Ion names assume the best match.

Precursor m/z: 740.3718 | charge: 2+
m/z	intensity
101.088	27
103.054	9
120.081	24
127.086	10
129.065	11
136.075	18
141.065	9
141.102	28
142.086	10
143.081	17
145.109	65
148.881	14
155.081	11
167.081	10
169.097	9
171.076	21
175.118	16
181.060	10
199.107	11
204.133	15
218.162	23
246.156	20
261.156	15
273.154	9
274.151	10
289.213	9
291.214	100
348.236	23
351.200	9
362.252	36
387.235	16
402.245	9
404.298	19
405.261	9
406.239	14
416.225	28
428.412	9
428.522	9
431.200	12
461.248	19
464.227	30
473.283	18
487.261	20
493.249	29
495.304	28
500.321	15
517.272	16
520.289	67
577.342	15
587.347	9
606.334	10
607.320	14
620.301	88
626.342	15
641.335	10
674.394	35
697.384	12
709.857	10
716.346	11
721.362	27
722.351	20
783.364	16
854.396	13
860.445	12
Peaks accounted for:
* 291.214 = y1
* 620.301 = b5
* 145.109 = intact tag
* 416.225 = b3-H2O
* 120.081 = imm. F
* 218.162 = a1
* 487.261 = b4-H2O
* 246.156 = b1
* 136.075 = imm. Y
* 783.364 = b6
* 626.342 = y3
* 406.239 = a3
* 854.396 = b7
* 860.445 = y5
* 697.384 = y4
Sequences that fit:
* [iTRAQ4plex]-TSTADYAM[Carbamidomethyl]FK[iTRAQ4plex] | 0.35
Precursor neutral mass: 1478.729 Da

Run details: The biological source of the sample is Homo sapiens. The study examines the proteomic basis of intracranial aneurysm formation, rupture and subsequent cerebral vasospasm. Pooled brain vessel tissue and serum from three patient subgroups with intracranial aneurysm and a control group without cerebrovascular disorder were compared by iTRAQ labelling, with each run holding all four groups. Sample details: material: brain vessel tissue; groups in itraq mix: control and three intracranial aneurysm subgroups (pooled). Cleaved with trypsin. Spectra were acquired by HCD fragmentation; the instrument was LTQ Orbitrap.